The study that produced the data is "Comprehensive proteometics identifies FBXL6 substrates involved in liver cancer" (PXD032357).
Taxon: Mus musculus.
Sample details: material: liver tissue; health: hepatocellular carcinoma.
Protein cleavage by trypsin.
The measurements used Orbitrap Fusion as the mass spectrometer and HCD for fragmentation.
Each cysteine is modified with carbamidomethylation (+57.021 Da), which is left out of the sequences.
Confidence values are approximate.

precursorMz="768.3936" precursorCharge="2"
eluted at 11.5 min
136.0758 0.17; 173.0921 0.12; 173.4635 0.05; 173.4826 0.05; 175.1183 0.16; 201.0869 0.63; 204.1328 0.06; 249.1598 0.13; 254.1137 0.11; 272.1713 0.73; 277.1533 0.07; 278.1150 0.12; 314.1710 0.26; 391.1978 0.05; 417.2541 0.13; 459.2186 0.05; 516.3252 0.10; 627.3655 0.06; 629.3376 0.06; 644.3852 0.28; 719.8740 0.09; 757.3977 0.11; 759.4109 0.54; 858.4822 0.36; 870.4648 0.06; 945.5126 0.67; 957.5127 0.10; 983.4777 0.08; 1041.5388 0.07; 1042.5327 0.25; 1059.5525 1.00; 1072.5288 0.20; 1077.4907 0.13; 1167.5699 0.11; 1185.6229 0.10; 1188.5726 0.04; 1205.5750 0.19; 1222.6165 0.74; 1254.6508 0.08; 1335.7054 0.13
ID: AEIYNSVDQVK(+114.04)R, 0.99
Formula: C65H106N20O23; Theoretical neutral mass: 1534.7740 Da; Error: -0.9 ppm; Share of listed intensity explained: 71%; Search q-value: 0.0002; Species: Mus musculus; Observed mass: 1534.773 Da
Assigned peaks: {"1059.5525": "y8", "1222.6165": "y9", "945.5126": "y7", "201.0869": "b2", "759.4109": "y5", "858.4822": "y6", "644.3852": "y4", "314.1710": "b3", "1042.5327": "y8-NH3", "136.0758": "immonium Y", "175.1183": "y1", "249.1598": "int(IY-CO)", "417.2541": "y2", "1335.7054": "y10", "173.0921": "a2", "278.1150": "int(YN)", "516.3252": "y3", "1041.5388": "y8-H2O", "277.1533": "int(IY)", "459.2186": "b4-H2O", "391.1978": "int(IYN)"}